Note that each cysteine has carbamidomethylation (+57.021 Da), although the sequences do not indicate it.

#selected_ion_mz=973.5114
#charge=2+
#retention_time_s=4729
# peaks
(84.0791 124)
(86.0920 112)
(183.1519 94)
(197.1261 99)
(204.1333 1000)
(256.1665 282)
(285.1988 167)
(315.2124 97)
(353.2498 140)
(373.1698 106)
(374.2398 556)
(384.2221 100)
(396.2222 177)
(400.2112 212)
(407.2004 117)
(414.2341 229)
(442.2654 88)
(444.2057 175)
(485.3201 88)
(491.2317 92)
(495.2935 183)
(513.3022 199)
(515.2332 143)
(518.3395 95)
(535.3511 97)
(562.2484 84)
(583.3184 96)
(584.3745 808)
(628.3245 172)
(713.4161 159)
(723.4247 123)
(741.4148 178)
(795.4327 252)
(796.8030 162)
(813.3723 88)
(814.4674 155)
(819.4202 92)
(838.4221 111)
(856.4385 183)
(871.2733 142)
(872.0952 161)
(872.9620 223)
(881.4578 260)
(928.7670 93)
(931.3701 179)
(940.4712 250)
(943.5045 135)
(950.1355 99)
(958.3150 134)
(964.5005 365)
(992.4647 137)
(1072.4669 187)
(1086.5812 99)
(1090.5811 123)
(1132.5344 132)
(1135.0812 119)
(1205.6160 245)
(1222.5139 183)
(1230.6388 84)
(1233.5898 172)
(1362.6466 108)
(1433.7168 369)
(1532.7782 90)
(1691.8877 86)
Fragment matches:
204.1333  y2 +GK
374.2398  y4 +GL
584.3745  y6 +PI
713.4161  y7 +E
814.4674  y8 +T
943.5045  y9 +E
1090.5811  y10 +F
1205.6160  y11 +D
1433.7168  y13 +DI
1532.7782  y14 +V
881.4578  y17^2+ +AGT
256.1665  b3 +ALA
414.2341  b5 +GT
513.3022  b6 +V
628.3245  b7 +D
741.4148  b8 +I
856.4385  b9 +D
1132.5344  b11 +FE
1233.5898  b12 +T
1362.6466  b13 +E
396.2222  b5-18
495.2935  b6-18
838.4221  b9-18
964.5005  p-18^2+
373.1698  int(GTVD)
Peptide matches:
- ALAGTVDIDFETEPIGLGK | high
Modifications: none
Molecular formula: C87H140N20O30
Cleavages seen: 13 of 18
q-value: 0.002
Protein match: Aconitate hydratase (L484_026617, W9T0N0)
Position in protein: 625-643
Observed mass: 1945.008 Da
Specificity: one end was not made by the enzyme
Order not fixed by the main ion series: A1-L2, G4-T5, P14-I15, G16-L17, G18-K19

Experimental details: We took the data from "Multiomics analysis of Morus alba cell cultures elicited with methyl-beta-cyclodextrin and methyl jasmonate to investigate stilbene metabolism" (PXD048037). Material from Morus alba was analysed. Experimental condition: material: suspension culture cells; extract: total protein, phenol extraction, tryptic digest; time: 72 h. The protease here was trypsin. Acquired on 6550 iFunnel Q-TOF LC/MS with CID.